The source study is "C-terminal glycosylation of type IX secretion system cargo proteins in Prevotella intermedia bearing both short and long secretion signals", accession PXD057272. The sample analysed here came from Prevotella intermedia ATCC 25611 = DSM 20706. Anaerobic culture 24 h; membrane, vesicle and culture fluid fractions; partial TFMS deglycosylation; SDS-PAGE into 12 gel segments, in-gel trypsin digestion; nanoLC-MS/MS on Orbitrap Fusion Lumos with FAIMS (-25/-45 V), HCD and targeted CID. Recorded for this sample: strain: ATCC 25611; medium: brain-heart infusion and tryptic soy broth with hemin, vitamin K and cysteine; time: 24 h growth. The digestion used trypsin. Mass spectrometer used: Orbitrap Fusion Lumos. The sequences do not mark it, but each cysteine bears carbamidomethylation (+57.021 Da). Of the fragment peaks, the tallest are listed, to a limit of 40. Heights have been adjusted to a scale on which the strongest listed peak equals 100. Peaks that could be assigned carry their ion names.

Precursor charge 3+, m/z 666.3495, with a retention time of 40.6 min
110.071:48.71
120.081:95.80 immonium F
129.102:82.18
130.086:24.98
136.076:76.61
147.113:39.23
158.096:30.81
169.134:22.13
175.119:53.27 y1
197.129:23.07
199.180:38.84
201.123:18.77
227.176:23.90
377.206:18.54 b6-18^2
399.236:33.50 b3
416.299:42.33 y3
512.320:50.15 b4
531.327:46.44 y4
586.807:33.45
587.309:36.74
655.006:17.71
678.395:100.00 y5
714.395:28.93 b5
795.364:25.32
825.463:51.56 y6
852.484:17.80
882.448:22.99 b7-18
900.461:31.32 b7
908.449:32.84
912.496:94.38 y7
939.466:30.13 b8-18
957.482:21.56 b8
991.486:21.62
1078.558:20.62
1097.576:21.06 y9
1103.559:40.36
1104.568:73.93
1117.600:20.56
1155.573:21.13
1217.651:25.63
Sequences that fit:
  RIELW[Oxidation]GEGQSFFDIKR 90%
Modifications: oxidation on W5
Chemical formula: C91H137N25O26
Intensity explained: 48%
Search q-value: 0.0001